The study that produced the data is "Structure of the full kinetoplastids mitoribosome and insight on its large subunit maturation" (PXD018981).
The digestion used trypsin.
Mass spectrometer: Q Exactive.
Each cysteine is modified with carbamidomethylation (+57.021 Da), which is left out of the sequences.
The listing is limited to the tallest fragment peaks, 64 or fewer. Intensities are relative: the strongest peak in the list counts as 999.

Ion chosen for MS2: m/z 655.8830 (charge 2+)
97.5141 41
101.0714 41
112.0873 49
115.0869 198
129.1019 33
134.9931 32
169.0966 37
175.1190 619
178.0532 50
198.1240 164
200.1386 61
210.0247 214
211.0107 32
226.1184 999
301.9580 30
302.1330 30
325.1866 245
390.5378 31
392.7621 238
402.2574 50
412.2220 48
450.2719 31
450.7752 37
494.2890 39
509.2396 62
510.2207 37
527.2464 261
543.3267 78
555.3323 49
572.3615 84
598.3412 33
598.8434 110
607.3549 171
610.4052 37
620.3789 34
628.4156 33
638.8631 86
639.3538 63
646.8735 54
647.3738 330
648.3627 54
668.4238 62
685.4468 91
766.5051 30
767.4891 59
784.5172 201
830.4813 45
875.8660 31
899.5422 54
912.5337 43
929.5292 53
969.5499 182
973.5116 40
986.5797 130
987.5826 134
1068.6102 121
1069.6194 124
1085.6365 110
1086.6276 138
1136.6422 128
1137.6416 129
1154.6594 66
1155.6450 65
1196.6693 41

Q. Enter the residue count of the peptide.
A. The peptide is 12 residues long.

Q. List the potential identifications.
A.
#1 PQVSDVLAVARR (prob. 99%)

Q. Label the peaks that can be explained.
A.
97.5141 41 unknown
101.0714 41 imm(Q)
112.0873 49 imm(R-NH3)
115.0869 198 unknown
129.1019 33 unknown
134.9931 32 unknown
169.0966 37 unknown
175.1190 619 y1
178.0532 50 unknown
198.1240 164 a2
200.1386 61 unknown
210.0247 214 unknown
211.0107 32 unknown
226.1184 999 b2
301.9580 30 unknown
302.1330 30 VSD internal
325.1866 245 b3
390.5378 31 unknown
392.7621 238 y7²⁺
402.2574 50 y3
412.2220 48 b4
450.2719 31 y8²⁺
450.7752 37 unknown
494.2890 39 unknown
509.2396 62 b5-H2O
510.2207 37 b5-NH3
527.2464 261 b5
543.3267 78 y10²⁺
555.3323 49 y5-NH3
572.3615 84 y5
598.3412 33 unknown
598.8434 110 y11-NH3²⁺
607.3549 171 y11²⁺
610.4052 37 unknown
620.3789 34 unknown
628.4156 33 unknown
638.8631 86 unknown
639.3538 63 unknown
646.8735 54 precursor-H2O²⁺
647.3738 330 precursor-NH3²⁺
648.3627 54 unknown
668.4238 62 y6-NH3
685.4468 91 y6
766.5051 30 unknown
767.4891 59 y7-NH3
784.5172 201 y7
830.4813 45 unknown
875.8660 31 unknown
899.5422 54 y8
912.5337 43 unknown
929.5292 53 unknown
969.5499 182 y9-NH3
973.5116 40 unknown
986.5797 130 y9
987.5826 134 y9 isotope
1068.6102 121 y10-NH3
1069.6194 124 y10-NH3 isotope
1085.6365 110 y10
1086.6276 138 unknown
1136.6422 128 b11
1137.6416 129 b11 isotope
1154.6594 66 unknown
1155.6450 65 unknown
1196.6693 41 y11-NH3

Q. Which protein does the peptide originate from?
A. Pyruvate dehydrogenase E1 component subunit beta (C3747_20g79, A0A2V2XA32, Trypanosoma cruzi), residues 333 to 344; the same sequence is also encoded elsewhere (other genes: 1).

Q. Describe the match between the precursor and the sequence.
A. The calculated m/z is 655.8806, so the error is +3.7 ppm.

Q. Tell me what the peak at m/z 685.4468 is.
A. m/z 685.4468 = y6; the last 6 residues (LAVARR), charge 1+.

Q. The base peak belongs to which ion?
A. The peak at m/z 226.1184 comes from b2, that is, the first 2 residues (PQ), charge 1+.